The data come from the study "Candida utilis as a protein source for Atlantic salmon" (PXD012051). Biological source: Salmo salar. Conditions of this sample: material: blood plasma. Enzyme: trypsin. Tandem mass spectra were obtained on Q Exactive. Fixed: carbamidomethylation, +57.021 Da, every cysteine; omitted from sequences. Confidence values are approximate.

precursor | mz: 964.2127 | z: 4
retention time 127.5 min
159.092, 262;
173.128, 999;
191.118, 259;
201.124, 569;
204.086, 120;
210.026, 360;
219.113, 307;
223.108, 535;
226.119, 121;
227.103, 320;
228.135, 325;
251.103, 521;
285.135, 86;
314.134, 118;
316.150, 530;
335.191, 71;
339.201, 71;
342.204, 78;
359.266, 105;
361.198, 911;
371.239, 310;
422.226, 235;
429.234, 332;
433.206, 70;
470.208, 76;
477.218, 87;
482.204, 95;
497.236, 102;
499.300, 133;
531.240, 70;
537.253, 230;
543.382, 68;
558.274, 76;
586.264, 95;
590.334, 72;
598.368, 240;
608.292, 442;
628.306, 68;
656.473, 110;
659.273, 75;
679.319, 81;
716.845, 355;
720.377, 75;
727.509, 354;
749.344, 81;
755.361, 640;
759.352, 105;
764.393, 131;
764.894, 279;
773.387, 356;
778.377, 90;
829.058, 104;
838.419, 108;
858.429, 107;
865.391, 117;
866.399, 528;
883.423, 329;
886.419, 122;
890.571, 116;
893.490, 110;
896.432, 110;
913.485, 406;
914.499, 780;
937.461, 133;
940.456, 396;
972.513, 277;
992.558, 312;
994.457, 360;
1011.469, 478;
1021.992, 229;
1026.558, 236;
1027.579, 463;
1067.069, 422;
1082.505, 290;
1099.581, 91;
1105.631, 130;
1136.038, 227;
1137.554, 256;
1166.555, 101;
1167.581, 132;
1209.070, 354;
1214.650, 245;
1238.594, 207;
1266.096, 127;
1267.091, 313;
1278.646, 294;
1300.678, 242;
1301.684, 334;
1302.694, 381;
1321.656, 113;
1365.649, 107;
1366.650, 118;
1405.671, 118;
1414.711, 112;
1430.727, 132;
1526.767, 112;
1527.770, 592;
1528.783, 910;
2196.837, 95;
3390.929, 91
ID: SIDLLDDTEYKEYKMQLSQSLDNLQQFADSTSK
Reliability: 90%
PTMs: none
Monoisotopic mass: 3852.8251 Da
Share of listed intensity explained: 27%
Cleavages seen: 12 of 32
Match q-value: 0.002
Residues whose order the peaks leave open: S1-I2, L5-D22, T31-K33
Labelled peaks: 159.092 is y3-H2O 2+; 173.128 is a2; 201.124 is b2; 316.150 is b3; 335.191 is y3; 342.204 is int IDL; 422.226 is y4; 429.234 is b4; 433.206 is y8-H2O 2+; 497.236 is y9-H2O 2+; 537.253 is y5; 608.292 is y6; 755.361 is y7; 865.391 is y8-H2O; 866.399 is y8-NH3; 883.423 is y8; 994.457 is y9-NH3; 1011.469 is y9; 1238.594 is y11; 1365.649 is b23 2+